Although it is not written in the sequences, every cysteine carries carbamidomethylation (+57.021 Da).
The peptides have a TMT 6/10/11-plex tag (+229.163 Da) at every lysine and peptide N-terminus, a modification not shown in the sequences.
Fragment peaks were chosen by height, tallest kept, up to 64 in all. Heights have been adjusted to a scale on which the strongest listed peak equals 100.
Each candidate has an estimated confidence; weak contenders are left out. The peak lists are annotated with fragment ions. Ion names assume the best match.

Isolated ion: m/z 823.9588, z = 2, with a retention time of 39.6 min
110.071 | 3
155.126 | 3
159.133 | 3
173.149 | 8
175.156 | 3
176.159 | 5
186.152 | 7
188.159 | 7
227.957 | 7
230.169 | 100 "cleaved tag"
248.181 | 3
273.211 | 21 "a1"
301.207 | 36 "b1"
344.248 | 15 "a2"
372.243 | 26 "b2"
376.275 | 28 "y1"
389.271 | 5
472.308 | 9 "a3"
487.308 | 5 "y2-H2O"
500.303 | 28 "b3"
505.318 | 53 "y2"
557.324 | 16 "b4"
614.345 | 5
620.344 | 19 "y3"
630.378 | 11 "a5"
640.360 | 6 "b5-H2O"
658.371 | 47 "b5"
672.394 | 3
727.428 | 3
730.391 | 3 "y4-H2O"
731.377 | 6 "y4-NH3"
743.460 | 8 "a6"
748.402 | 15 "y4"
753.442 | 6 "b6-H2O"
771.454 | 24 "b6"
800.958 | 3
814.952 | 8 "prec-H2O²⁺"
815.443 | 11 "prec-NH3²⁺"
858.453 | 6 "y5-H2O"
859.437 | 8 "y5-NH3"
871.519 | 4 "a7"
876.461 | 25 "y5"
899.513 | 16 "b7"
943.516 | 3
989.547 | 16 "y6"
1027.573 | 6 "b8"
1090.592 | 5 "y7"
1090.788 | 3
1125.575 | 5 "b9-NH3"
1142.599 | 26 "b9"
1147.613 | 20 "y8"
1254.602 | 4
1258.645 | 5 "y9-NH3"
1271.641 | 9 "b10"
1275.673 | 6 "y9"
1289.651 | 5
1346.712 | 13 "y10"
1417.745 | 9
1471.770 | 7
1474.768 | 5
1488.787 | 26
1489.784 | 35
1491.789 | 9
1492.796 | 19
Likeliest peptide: AAQGTIQQDEK, probability 99%
PTMs: only the fixed ones | Elemental formula: C64[13C]8H121N17[15N]2O24 | Calculated monoisotopic mass: 1645.9041 Da | Intensity explained: 78% | Bond coverage: 10 of 10 | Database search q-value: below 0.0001 | Observed mass: 1645.903 Da

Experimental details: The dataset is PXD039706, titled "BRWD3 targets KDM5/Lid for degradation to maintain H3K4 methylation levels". The sample analysed here came from Drosophila melanogaster. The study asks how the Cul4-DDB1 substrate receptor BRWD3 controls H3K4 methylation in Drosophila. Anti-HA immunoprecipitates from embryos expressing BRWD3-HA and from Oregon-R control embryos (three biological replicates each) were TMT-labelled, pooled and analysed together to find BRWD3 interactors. Recorded for this sample: material: embryos; time: 18-24 h after egg laying; extract: anti-HA immunoprecipitation; mixed conditions: BRWD3-HA IP and Oregon-R control IP, 3 replicates each. Digestion was done with trypsin. Which instrument and fragmentation? Orbitrap Fusion and HCD.